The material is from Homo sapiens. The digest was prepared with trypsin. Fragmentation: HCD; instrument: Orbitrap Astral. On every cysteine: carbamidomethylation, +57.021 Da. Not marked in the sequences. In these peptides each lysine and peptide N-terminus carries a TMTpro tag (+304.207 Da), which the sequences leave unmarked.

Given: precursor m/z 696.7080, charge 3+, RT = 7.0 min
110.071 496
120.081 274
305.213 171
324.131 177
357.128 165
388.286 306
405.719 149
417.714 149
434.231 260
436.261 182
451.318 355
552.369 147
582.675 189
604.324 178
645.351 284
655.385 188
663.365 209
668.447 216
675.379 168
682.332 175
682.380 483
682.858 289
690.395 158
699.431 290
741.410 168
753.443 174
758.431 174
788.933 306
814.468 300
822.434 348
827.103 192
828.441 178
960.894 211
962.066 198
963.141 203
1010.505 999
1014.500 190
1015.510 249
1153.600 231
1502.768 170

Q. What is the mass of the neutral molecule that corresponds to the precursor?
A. Mass (neutral) 2087.102 Da, computed as (m/z − 1.00728) × 3.

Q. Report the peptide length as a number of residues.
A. 12 residues in total.

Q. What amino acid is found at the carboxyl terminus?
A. Lysine (K)

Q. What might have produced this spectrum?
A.
- M[Oxidation]QELLMAHDFTK, confident, 98%

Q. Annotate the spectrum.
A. 110.071 [Imm-H], 120.081 [Imm-F], 305.213 [whole tag], 324.131 [int AHD], 451.318 [y1], 552.369 [y2], 645.351 [b3-CH4SO], 675.379 [precursor-CH4SO(3+)], 690.395 [y9(2+)], 699.431 [y3], 814.468 [y4], 822.434 [b4], 1153.600 [y7]

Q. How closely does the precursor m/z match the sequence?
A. Taking 696.7086 as the calculated m/z, the error equals -0.9 ppm.

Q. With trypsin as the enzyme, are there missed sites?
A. No missed cleavages.